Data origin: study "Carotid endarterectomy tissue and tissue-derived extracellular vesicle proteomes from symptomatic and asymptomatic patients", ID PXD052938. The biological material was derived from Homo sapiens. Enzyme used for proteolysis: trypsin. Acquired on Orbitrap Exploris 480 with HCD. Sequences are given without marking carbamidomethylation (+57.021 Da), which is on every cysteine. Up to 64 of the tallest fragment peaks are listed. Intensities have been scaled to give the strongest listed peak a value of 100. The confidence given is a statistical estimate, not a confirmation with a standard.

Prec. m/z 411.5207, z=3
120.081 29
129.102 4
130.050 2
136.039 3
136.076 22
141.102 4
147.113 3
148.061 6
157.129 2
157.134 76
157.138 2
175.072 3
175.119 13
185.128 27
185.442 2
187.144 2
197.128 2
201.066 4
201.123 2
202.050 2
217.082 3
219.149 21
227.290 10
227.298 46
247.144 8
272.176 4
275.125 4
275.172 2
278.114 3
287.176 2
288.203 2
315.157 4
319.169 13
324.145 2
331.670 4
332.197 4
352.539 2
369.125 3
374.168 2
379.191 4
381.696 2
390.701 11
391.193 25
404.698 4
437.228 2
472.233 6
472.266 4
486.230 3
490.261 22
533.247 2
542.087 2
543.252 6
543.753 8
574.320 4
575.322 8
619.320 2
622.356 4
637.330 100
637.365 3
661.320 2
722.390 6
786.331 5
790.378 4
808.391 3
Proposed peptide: IWHHSFYNE - fair
Measured neutral mass: 1231.540 Da
Labelled peaks:
120.081 29 immonium F
129.102 4 ?
130.050 2 y1-H2O
136.039 3 ?
136.076 22 immonium Y
141.102 4 ?
147.113 3 ?
148.061 6 y1
157.129 2 ?
157.134 76 ?
157.138 2 ?
175.072 3 ?
175.119 13 ?
185.128 27 ?
185.442 2 ?
187.144 2 ?
197.128 2 ?
201.066 4 ?
201.123 2 ?
202.050 2 ?
217.082 3 ?
219.149 21 ?
227.290 10 ?
227.298 46 ?
247.144 8 ?
272.176 4 a2
275.125 4 ?
275.172 2 ?
278.114 3 ?
287.176 2 ?
288.203 2 ?
315.157 4 ?
319.169 13 ?
324.145 2 ?
331.670 4 ?
332.197 4 ?
352.539 2 ?
369.125 3 ?
374.168 2 ?
379.191 4 ?
381.696 2 ?
390.701 11 ?
391.193 25 ?
404.698 4 b6^2+
437.228 2 b3
472.233 6 ?
472.266 4 ?
486.230 3 b7^2+
490.261 22 ?
533.247 2 ?
542.087 2 ?
543.252 6 b8^2+
543.753 8 b8^2+ 13C
574.320 4 ?
575.322 8 ?
619.320 2 ?
622.356 4 ?
637.330 100 ?
637.365 3 ?
661.320 2 b5
722.390 6 ?
786.331 5 ?
790.378 4 b6-H2O
808.391 3 b6